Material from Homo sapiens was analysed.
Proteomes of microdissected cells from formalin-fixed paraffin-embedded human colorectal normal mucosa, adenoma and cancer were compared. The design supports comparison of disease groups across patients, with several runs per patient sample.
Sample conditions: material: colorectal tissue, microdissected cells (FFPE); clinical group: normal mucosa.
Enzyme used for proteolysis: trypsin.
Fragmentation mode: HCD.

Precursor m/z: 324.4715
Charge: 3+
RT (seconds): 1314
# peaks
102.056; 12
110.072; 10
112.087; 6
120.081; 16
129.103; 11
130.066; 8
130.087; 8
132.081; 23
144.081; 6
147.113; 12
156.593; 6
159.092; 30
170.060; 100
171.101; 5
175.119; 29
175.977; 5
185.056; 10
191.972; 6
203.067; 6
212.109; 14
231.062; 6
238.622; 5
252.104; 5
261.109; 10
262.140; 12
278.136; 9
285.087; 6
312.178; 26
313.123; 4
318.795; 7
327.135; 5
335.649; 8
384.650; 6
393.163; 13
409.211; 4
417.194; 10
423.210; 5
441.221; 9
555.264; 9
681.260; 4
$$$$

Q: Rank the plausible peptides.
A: WDDNEHR 99%

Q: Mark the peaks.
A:
imm E 102.056
imm H 110.072
imm R-NH3 112.087
y2^2 156.593
imm W 159.092
y1 175.119
y3-H2O^2 212.109
y4^2 278.136
y2 312.178
p-NH3^3 318.795
y5-NH3^2 327.135
y5^2 335.649
y6-NH3^2 384.650
y6^2 393.163
y3-H2O 423.210
y3 441.221
y4 555.264

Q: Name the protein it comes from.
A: Phospholipase D1 (PLD1, Q13393), residues 487 to 493.

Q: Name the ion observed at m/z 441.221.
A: Identity of m/z 441.221: y3 - the last 3 residues (EHR), charge 1+.